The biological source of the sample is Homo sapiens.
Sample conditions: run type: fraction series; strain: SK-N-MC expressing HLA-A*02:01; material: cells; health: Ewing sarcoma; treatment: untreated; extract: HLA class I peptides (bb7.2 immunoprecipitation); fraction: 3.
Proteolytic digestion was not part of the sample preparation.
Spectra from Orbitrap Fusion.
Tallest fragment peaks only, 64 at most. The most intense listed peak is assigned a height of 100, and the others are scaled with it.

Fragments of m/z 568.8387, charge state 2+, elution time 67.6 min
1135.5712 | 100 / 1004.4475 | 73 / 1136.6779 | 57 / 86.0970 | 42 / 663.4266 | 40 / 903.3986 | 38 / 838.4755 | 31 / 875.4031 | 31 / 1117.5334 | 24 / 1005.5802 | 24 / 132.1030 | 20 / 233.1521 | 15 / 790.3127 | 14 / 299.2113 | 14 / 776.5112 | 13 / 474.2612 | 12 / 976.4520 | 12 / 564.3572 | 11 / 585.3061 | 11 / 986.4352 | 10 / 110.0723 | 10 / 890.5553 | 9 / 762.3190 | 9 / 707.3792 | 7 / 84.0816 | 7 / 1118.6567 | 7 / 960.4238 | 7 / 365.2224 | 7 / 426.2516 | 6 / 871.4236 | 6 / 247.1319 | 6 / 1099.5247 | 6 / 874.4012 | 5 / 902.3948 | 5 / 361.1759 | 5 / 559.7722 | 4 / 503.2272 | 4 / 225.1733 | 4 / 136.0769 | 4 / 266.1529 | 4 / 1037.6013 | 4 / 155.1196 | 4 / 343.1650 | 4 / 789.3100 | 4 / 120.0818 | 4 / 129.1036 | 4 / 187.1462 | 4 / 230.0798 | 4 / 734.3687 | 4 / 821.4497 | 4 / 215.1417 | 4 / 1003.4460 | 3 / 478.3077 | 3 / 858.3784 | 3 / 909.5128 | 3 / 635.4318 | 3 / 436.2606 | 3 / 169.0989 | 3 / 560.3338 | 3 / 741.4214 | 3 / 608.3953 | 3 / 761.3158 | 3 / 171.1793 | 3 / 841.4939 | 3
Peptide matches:
  KVAPPAVLNDI: very high
PTMs: none; Chemical formula: C52H89N13O15; Calculated mass: 1135.6601 Da; Error: +2.4 ppm; Share of listed intensity explained: 41%; Bonds covered: 8 of 10; Protein match: Protein PRRC2C (PRRC2C, Q9Y520); Position in protein: 1995-2005; Species: Homo sapiens; Neutral mass: 1135.663 Da
What each peak is: parent at 1136.6779 | immonium L/I at 86.0970 | b7 at 663.4266 | y8 at 838.4755 | b10 at 1005.5802 | y1 at 132.1030 | b3 at 299.2113 | b8 at 776.5112 | y4 at 474.2612 | b6 at 564.3572 | b9 at 890.5553 | immonium K-NH3 at 84.0816 | int. VAPP at 365.2224 | y2 at 247.1319 | y3 at 361.1759 | int. APP at 266.1529 | y3-H2O at 343.1650 | y8-NH3 at 821.4497 | int. PPAVL at 478.3077 | y9 at 909.5128 | a7 at 635.4318 | parent-NH3++ at 560.3338 | y7 at 741.4214